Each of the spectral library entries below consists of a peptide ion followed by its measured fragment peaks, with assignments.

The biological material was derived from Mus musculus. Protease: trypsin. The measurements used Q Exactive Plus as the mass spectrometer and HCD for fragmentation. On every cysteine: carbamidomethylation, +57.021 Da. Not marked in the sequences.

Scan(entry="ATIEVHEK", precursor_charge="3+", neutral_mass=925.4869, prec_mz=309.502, peak_mz=np.array([69.071, 70.066, 72.081, 74.061, 84.045, 84.081, 86.097, 100.076, 101.071, 102.055, 110.072, 120.081, 129.102, 130.086, 136.076, 143.118, 145.097, 147.113, 156.077, 169.133, 173.092, 175.119, 187.144, 197.129, 215.139, 221.128, 243.134, 253.129, 258.146, 267.109, 276.155, 303.214, 312.159, 366.177, 413.214, 495.218, 512.284, 570.299, 623.314, 641.325]), I=np.array([6, 15, 26, 27, 17, 27, 100, 13, 7, 8, 27, 8, 19, 7, 17, 10, 12, 12, 10, 8, 6, 17, 33, 15, 15, 6, 5, 9, 6, 8, 6, 6, 6, 12, 13, 6, 8, 7, 6, 18]), annotation=["", "", "imm V", "y1^2", "imm E-H2O", "imm K-NH3", "imm L/I", "", "", "imm E", "imm H", "", "y1-H2O", "y1-NH3", "", "", "a2", "y1", "", "", "b2", "", "int(TI-CO)", "int(TI-H2O)", "int(TI)", "", "int(IE)", "", "y2-H2O", "int(HE)", "y2", "", "y5-H2O^2", "int(EVH)", "y3", "int(EVHE)", "y4", "", "y5-H2O", "y5"])
Est. probability: 99%

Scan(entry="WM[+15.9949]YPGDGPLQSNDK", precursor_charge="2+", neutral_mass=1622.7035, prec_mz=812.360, peak_mz=np.array([120.080, 129.102, 130.065, 130.086, 136.076, 147.112, 149.071, 159.091, 170.060, 175.119, 200.139, 234.144, 242.128, 253.097, 270.126, 283.109, 317.094, 334.122, 388.164, 416.159, 433.184, 463.214, 497.185, 564.269, 574.251, 591.273, 645.800, 665.324, 774.361, 801.415, 858.430, 973.452, 981.429, 1030.476, 1109.522, 1110.516, 1127.531, 1272.591, 1273.586, 1290.598]), I=np.array([8, 30, 5, 7, 15, 12, 6, 41, 10, 12, 7, 8, 8, 100, 11, 10, 7, 86, 6, 6, 17, 15, 12, 19, 8, 12, 10, 10, 6, 14, 41, 8, 11, 18, 4, 10, 92, 6, 7, 32]), annotation=["", "y1-H2O", "", "y1-NH3", "imm Y", "y1", "", "imm W", "", "", "", "", "", "", "b2-CH4SO", "", "", "b2", "", "", "b3-CH4SO", "y4", "b3", "y11^2", "y5-NH3", "y5", "y12^2", "", "", "y7", "y8", "y9", "", "y10", "y11-H2O", "", "y11", "y12-H2O", "y12-H2O+i", "y12"])
Est. probability: 99%

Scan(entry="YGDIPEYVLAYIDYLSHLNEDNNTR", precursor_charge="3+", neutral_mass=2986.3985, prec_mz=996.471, peak_mz=np.array([221.092, 227.102, 229.118, 296.197, 336.118, 390.165, 421.207, 461.239, 489.233, 504.251, 602.318, 619.281, 673.359, 836.433, 862.361, 933.936, 967.495, 969.451, 975.448, 1020.504, 1025.997, 1075.543, 1112.510, 1194.604, 1195.608, 1199.539, 1220.609, 1221.597, 1270.109, 1312.624, 1367.706, 1421.722, 1422.729, 1475.681, 1495.748, 1590.722, 1703.806, 1704.789, 1866.858, 1937.905]), I=np.array([9, 21, 8, 9, 100, 27, 34, 9, 14, 13, 9, 8, 14, 12, 14, 11, 12, 8, 15, 10, 14, 11, 15, 9, 11, 28, 8, 8, 18, 10, 13, 9, 11, 12, 14, 23, 12, 8, 15, 8]), annotation=["b2", "int(PE)", "int(DI)", "", "b3", "int(PEY)", "", "", "int(PEYV)", "y4", "int(PEYVL)", "y5", "int(PEYVLA)", "", "y7", "y15^2", "", "y16^2", "y8", "", "y17^2", "y18^2", "y9", "", "", "y10", "", "y20^2", "y21^2", "y11", "", "", "", "y12", "", "y13", "y14", "", "y15", "y16"])
Est. probability: 99%

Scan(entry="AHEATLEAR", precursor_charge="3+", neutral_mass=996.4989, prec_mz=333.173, peak_mz=np.array([70.066, 72.082, 74.061, 84.045, 84.082, 86.097, 88.040, 102.056, 110.072, 120.081, 129.103, 130.087, 136.076, 143.118, 147.113, 158.093, 167.093, 169.134, 175.119, 195.088, 197.129, 209.104, 217.134, 240.135, 246.157, 249.160, 249.637, 324.145, 338.147, 357.189, 375.199, 390.210, 401.216, 409.184, 488.286, 492.220, 498.268, 503.295, 510.232, 626.338]), I=np.array([57, 20, 26, 23, 79, 100, 8, 15, 34, 17, 52, 16, 36, 8, 21, 11, 9, 8, 42, 20, 19, 23, 9, 9, 30, 9, 11, 12, 17, 12, 41, 17, 9, 11, 8, 15, 20, 10, 10, 11]), annotation=["", "", "imm T", "imm E-H2O", "", "imm L/I", "", "imm E", "imm H", "", "", "", "", "", "", "y1-NH3", "", "", "y1", "", "", "b2", "", "", "y2", "", "", "", "b3", "y3-H2O", "y3", "", "", "b4", "y4", "b5-H2O", "", "", "b5", ""])
Est. probability: 99%